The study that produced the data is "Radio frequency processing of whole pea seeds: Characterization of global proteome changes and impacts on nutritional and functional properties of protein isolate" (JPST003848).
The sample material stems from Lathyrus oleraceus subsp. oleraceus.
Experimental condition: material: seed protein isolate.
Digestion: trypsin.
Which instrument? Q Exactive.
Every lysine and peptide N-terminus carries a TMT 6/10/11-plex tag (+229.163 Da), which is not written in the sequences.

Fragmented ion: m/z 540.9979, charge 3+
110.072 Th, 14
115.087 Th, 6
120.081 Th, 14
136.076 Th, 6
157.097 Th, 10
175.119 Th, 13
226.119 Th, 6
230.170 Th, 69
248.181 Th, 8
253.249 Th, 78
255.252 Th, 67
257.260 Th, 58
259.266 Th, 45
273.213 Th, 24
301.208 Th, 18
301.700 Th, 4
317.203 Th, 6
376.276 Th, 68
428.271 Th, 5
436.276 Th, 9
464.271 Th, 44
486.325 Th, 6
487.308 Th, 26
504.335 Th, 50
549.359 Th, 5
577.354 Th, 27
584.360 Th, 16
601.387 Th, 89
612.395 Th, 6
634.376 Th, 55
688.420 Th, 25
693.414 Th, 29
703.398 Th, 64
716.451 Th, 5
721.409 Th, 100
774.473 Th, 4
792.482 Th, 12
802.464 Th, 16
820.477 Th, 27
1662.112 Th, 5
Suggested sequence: AYLGSVLSPQK
Estimated probability: 99%
PTMs: only the fixed ones
Precursor error: +4.1 ppm
Explained intensity: 69%
Cleavages seen: 10 of 10
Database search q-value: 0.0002
Source protein: Pumilio 2 (KIW84_075680, A0A9D5A1C4)
Protein positions: 588-598
Protein's organism: Pisum sativum
Order taken from the database: none
Labelled peaks:
110.072 Th, 14 = ?
115.087 Th, 6 = ?
120.081 Th, 14 = ?
136.076 Th, 6 = imm. Y
157.097 Th, 10 = ?
175.119 Th, 13 = ?
226.119 Th, 6 = internal PQ
230.170 Th, 69 = whole tag
248.181 Th, 8 = ?
253.249 Th, 78 = ?
255.252 Th, 67 = ?
257.260 Th, 58 = ?
259.266 Th, 45 = ?
273.213 Th, 24 = a1+
301.208 Th, 18 = b1+
301.700 Th, 4 = ?
317.203 Th, 6 = ?
376.276 Th, 68 = y1+
428.271 Th, 5 = ?
436.276 Th, 9 = a2+
464.271 Th, 44 = b2+
486.325 Th, 6 = y2-H2O+
487.308 Th, 26 = y2-NH3+
504.335 Th, 50 = y2+
549.359 Th, 5 = a3+
577.354 Th, 27 = b3+
584.360 Th, 16 = y3-NH3+
601.387 Th, 89 = y3+
612.395 Th, 6 = ?
634.376 Th, 55 = b4+
688.420 Th, 25 = y4+
693.414 Th, 29 = a5+
703.398 Th, 64 = b5-H2O+
716.451 Th, 5 = ?
721.409 Th, 100 = b5+
774.473 Th, 4 = ?
792.482 Th, 12 = a6+
802.464 Th, 16 = b6-H2O+
820.477 Th, 27 = b6+
1662.112 Th, 5 = ?